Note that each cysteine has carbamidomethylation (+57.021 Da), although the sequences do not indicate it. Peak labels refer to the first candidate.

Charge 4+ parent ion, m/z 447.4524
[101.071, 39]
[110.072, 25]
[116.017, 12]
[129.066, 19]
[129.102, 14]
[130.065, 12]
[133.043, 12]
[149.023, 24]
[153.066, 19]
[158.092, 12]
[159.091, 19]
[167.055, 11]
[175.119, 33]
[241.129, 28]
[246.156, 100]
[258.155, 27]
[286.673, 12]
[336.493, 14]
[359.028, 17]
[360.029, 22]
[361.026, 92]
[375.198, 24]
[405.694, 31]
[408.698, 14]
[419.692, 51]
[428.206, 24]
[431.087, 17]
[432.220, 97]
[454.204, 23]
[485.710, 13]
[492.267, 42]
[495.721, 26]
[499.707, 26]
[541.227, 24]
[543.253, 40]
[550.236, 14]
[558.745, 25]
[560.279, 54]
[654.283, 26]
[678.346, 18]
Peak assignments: y1 +R = 175.119; y2 +A = 246.156; y3 +E = 375.198; y4 +G = 432.220; y5 +Q = 560.279; b2 +TR = 258.155; b4 +PH = 492.267; b5 +W = 678.346; b6 2+ +C = 419.692; b7 2+ +C = 499.707; b8 2+ +T = 550.236; y1-NH3 = 158.092; y5-NH3 = 543.253; b2-NH3 = 241.129; b8-H2O 2+ = 541.227; imm Q = 101.071; imm H = 110.072; imm C(cam) = 133.043; imm W = 159.091
Top candidate: TRPHWCCTQQGEAR [near certain, 99%]
Theoretical neutral mass: 1785.7788 Da
Share of listed intensity explained: 59%
Bond coverage: 11 of 13
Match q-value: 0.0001
Protein match: Extracellular matrix protein 1 (ECM1, A0A5K1UPK1)
Position in protein: 280-293
Protein's organism: Macaca mulatta
Measured neutral mass: 1785.780 Da
Order not fixed by the main ion series: T1-R2, P3-H4

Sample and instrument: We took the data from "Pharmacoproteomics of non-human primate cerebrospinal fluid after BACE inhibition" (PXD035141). Biological source: Macaca mulatta. Sample conditions: material: cerebrospinal fluid. Digest: trypsin. Fragmentation: HCD; instrument: Q Exactive.